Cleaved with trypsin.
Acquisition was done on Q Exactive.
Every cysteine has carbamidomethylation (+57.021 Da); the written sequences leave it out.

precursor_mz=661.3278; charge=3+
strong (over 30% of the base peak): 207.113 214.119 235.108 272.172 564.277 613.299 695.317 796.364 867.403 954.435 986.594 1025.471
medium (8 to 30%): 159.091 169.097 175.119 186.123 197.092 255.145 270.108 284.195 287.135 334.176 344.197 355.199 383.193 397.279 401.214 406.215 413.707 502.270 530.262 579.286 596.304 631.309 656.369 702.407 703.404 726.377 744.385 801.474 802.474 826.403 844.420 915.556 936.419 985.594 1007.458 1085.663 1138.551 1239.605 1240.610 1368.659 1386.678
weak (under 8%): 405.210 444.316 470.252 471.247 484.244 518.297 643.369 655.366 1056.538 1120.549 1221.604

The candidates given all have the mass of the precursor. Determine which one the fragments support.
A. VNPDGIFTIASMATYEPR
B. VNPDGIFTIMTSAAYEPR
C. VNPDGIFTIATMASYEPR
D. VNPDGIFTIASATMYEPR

Candidate D: VNPDGIFTIASATMYEPR. Matching b and y ions: 13 for A, 11 for B, 12 for C and 15 for D.

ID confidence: confident, 99%
Peak annotations: y1 (175.119), y2 (272.172), y3 (401.214), y4 (564.277), y5 (695.317), y6 (796.364), y7 (867.403), y8 (954.435), y9 (1025.471), y10 (1138.551), y11 (1239.605), y12 (1386.678), b2 (214.119), b6 (596.304), b8 (844.420), y2-NH3 (255.145), y8-H2O (936.419), y9-H2O (1007.458), y10-H2O (1120.549), y12-H2O (1368.659), b2-NH3 (197.092), b8-H2O (826.403), a2 (186.123), PDG internal (270.108), PDGI internal (383.193), PDGIF internal (530.262), PDGIFT internal (631.309), y11 isotope (1240.610)
Probably co-isolated: AYVALVEELIAK (2+, m/z 659.88): b2 (235.108), b3 (334.176), y4 (444.316), b5 (518.297), y6 (702.407), y7 (801.474), y9 (985.594)